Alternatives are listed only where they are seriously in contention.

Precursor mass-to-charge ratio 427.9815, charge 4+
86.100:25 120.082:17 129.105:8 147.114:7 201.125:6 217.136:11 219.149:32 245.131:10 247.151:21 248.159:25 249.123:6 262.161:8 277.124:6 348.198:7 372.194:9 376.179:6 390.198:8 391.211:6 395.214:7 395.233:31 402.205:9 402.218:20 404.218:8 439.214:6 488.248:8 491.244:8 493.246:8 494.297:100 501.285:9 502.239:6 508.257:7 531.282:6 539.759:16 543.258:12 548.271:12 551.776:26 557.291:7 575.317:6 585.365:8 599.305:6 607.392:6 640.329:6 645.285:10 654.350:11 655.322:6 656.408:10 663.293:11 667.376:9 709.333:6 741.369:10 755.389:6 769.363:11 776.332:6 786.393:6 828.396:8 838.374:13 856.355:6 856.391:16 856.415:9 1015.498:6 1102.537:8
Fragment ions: 147.114 is y1, 248.159 is y2, 395.233 is y3, 494.297 is y4, 607.392 is y5, 667.376 is y12++, 376.179 is b3, 1015.498 is b9, 508.257 is b9++, 1102.537 is b10, 551.776 is b10++, 129.105 is y1-H2O, 543.258 is b10-NH3++, 599.305 is b11-H2O++, 219.149 is a2, 348.198 is a3, 201.125 is SI internal, 249.123 is FT internal, 86.100 is imm. L/I, 120.082 is imm. F
Possible identities: {"VFEGNRPTNSIVFTK": 0.99}
Modified residues: none
Formula: C77H121N21O23
Theoretical neutral mass: 1707.8944 Da
Mass error: +1.4 ppm
Matched intensity: 48%
From protein: Glucose-6-phosphate isomerase (GPI, P06744)
Protein positions: 467-481

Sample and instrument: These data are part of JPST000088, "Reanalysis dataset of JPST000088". The specimen is from Homo sapiens. Enzyme: trypsin. Analysis was carried out on TripleTOF 5600.